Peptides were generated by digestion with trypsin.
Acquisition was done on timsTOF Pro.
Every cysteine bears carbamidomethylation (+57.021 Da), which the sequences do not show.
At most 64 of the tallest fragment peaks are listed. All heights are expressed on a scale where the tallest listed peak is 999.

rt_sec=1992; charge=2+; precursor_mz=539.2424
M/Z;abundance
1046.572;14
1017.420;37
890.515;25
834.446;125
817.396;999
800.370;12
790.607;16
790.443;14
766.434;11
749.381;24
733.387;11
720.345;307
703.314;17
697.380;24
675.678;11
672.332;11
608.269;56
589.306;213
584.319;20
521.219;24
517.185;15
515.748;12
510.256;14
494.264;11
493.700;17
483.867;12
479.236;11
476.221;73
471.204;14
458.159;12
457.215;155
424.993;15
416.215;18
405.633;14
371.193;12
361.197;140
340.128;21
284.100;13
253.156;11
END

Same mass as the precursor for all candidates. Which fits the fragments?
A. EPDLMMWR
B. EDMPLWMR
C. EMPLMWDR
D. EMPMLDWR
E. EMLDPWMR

Answer: D

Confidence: 99%
Annotation:
817.40 y6+
720.35 y5+
589.31 y4+
361.20 y2+
476.22 y3+
340.13 b3-H2O+
703.31 y5-NH3+
800.37 y6-NH3+